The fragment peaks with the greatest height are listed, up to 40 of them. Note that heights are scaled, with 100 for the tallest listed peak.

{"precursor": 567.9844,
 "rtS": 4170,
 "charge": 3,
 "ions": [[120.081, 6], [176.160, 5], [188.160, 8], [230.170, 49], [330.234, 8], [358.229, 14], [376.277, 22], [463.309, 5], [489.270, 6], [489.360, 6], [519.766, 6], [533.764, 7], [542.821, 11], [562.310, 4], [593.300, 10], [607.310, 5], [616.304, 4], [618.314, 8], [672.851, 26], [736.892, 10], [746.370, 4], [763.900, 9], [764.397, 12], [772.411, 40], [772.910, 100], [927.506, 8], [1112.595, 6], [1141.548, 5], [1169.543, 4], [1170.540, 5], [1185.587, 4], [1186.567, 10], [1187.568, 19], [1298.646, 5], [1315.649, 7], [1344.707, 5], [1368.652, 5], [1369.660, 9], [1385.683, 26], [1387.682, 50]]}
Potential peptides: unidentified
Precursor neutral mass: 1700.931 Da

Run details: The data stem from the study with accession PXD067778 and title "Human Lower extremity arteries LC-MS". Sample origin: Homo sapiens. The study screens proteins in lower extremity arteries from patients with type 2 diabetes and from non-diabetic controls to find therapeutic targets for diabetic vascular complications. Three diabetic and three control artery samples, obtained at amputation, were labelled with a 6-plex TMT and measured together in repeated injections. Sample details: material: lower extremity artery. Proteins were subjected to digestion with trypsin. The mass spectrometer used was TripleTOF 5600, with HCD as the fragmentation method.